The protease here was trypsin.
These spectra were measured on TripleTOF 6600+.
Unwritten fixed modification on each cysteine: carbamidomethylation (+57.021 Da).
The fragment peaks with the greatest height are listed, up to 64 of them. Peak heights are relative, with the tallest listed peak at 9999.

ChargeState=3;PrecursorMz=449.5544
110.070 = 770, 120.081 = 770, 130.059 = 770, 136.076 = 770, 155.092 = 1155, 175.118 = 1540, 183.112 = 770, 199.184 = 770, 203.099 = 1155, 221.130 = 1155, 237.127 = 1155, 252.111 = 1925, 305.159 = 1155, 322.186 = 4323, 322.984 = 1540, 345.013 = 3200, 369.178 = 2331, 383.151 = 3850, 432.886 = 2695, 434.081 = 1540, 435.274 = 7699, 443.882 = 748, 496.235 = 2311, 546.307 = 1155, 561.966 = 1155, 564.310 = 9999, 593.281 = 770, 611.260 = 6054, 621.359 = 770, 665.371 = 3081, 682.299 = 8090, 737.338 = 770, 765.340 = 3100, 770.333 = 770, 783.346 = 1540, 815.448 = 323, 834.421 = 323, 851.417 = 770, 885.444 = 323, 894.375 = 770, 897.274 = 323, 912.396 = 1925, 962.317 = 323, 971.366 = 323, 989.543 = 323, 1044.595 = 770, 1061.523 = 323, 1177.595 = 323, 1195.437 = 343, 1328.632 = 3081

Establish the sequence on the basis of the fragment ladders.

Neutral precursor mass: 1345.641 Da, from m/z 449.5544 at charge 3+.

The y series is read from the C-terminus and starts from water plus a proton (19.018):
y1 175.118: +156.100 = R
y2 322.186: +147.068 = F
y3 435.274: +113.088 = L/I
y4 564.310: +129.036 = E
y5 665.371: +101.061 = T
y7 851.417: +186.046 = a gap (could be A + D, or E + G, in either order)
From the last y ion up to MH+: 495.23 = a gap (residues unknown)

b series, reading in from the N-terminus, initial value a proton (1.007):
b2 252.111: +251.104 = a gap (could be H + N, in either order)
b3 383.151: +131.040 = M
b4 496.235: +113.084 = L/I
b5 611.260: +115.025 = D
b6 682.299: +71.039 = A
b7 783.346: +101.047 = T
b8 912.396: +129.050 = E
Gap from the last b ion to MH+ - H2O: 416.24 = a gap (residues unknown)

Putting the steps together: [251.104 Da]MLDATELFR. This is not a full sequence. L stands for leucine or isoleucine, which have the same mass.

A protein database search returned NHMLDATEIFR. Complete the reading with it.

Gap 251.104 -> NH (251.102)
Calculated mass 1345.645 Da; observed 1345.641 Da.

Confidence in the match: confident, 98%
Ion assignments:
175.118: y1
322.186: y2
435.274: y3
564.310: y4
665.371: y5
851.417: y7
252.111: b2
383.151: b3
496.235: b4
611.260: b5
682.299: b6
783.346: b7
912.396: b8
305.159: y2-17
546.307: y4-18
765.340: b7-18
894.375: b8-18
443.882: parent-17^3
110.070: Imm-H
120.081: Imm-F